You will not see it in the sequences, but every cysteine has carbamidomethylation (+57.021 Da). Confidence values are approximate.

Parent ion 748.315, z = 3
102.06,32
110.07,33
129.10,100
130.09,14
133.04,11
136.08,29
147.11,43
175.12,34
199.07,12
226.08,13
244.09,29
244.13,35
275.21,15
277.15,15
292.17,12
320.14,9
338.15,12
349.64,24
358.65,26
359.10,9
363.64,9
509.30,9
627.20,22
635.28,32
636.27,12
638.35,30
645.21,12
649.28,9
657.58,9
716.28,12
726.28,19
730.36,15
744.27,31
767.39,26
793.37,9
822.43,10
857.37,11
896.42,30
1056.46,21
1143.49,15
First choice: EAHM[Oxidation]CVLNESCEEEAYKK [confident]
Modified residues: oxidation on M4
Molecular formula: C91H143N25O35S3
Calculated monoisotopic mass: 2241.9341 Da
Bonds covered: 12 of 17
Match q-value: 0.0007
From protein: 40S ribosomal protein S12 (NCU06432, Q7RV74)
Protein's organism: Neurospora crassa
Precursor neutral mass: 2241.923 Da
Order not fixed by the main ion series: E1-H3, M4-C5, N8-E9, A15-Y16
Peak annotations:
y1-H2O	129.10
y1	147.11
immonium H	110.07
a1	102.06
b6	744.27
y5	638.35
y7	896.42
internal NE	244.09
immonium Y	136.08
y6	767.39
b5-H2O	627.20
y8	1056.46
b6-H2O	726.28
y2	275.21
y9	1143.49
y1-NH3	130.09
a6	716.28
b5	645.21
b3	338.15
internal YK	292.17
b7	857.37
immonium C(cam)	133.04
y4	509.30
b3-H2O	320.14
b7-CH4SO	793.37
b6-H2O++	363.64

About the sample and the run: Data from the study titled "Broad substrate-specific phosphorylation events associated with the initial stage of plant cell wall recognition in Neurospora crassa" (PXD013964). The sample originates from Neurospora crassa. Recorded for this sample: strain: FGSC 2489; genotype: wild type; medium: Vogel's salts, pre-grown on 2% sucrose; treatment: D-xylose; dose: 2 mM; time: 2 minute. Digestion enzyme: trypsin. Data acquired on Q Exactive.